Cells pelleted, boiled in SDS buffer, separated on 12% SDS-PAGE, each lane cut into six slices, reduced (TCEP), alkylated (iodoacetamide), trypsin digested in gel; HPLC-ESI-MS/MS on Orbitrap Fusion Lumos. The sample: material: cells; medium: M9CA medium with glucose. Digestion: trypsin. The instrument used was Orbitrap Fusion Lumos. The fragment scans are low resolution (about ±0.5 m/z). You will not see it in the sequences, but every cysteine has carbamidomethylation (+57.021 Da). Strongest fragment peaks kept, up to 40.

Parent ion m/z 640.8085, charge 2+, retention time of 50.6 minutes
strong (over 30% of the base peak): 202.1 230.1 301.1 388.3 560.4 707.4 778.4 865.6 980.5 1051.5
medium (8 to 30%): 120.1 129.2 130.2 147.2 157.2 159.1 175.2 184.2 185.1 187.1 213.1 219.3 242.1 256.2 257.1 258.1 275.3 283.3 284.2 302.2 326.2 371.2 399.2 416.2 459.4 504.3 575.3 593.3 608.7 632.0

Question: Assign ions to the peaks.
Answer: 147.2 (y1 +K); 275.3 (y2 +Q); 388.3 (y3 +L); 459.4 (y4 +A); 560.4 (y5 +T); 707.4 (y6 +F); 778.4 (y7 +A); 865.6 (y8 +S); 980.5 (y9 +D); 1051.5 (y10 +A); 230.1 (b2 +ND); 301.1 (b3 +A); 416.2 (b4 +D); 129.2 (y1-H2O); 258.1 (y2-NH3); 371.2 (y3-NH3); 213.1 (b2-NH3); 283.3 (b3-H2O); 284.2 (b3-NH3); 399.2 (b4-NH3); 202.1 (a2); 632.0 (parent-H2O(2+)); 120.1 (immonium F)

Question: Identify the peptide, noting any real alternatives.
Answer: NDADSAFTALQK
Assignment confidence: very high

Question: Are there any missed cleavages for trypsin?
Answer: Missed sites: 0.